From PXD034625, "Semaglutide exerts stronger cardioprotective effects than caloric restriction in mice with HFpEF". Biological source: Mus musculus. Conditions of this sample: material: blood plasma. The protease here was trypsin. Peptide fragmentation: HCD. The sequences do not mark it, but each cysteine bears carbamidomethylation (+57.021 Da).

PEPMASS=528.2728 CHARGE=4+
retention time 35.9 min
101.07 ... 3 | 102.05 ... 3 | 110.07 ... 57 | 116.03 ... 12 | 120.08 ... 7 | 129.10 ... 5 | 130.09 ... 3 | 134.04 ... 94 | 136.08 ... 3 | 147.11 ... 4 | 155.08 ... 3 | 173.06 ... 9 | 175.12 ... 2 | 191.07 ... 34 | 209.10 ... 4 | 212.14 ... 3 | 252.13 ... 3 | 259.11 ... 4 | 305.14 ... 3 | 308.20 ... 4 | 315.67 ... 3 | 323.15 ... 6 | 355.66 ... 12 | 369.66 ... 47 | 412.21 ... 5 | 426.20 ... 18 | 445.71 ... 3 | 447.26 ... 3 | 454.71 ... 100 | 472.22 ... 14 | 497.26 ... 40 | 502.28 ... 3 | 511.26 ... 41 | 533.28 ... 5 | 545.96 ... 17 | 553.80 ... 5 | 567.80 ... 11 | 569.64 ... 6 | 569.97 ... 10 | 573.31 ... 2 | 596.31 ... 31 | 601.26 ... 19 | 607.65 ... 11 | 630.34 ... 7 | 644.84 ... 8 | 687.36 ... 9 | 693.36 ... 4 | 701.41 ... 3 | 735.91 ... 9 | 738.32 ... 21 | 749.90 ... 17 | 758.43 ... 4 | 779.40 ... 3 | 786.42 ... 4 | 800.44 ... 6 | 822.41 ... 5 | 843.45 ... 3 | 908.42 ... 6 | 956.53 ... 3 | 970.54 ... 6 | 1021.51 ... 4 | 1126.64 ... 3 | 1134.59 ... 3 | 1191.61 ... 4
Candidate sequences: {"RAEDEHLGILGPPIHANVGD": "confident, 99%"}
Mods: none
Theoretical neutral mass: 2109.0603 Da
Mass error: +0.8 ppm
Explained intensity: 80%
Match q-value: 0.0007
Taxon: Mus musculus
Peptide ends: one end was not made by the enzyme
Identified fragments: 454.71 -> b8²⁺; 134.04 -> y1; 110.07 -> H immonium; 369.66 -> b6²⁺; 511.26 -> b9²⁺; 191.07 -> y2; 596.31 -> b11²⁺; 738.32 -> b6; 601.26 -> b5; 426.20 -> b7²⁺; 545.96 -> b15³⁺; 749.90 -> b14²⁺; 472.22 -> b4; 116.03 -> y1-H2O; 567.80 -> b10²⁺; 607.65 -> b17³⁺; 569.97 -> b16³⁺+i; 173.06 -> y2-H2O; 644.84 -> b12²⁺; 630.34 -> y13²⁺; 569.64 -> b16³⁺; 908.42 -> b8; 323.15 -> internal HAN; 822.41 -> y8; 533.28 -> internal PIHAN; 1191.61 -> b11; 209.10 -> internal HA; 308.20 -> internal PPI; 693.36 -> b13²⁺; 1021.51 -> b9; 102.05 -> E immonium; 1134.59 -> b10; 445.71 -> b8-H2O²⁺; 252.13 -> internal GPP; 155.08 -> internal GP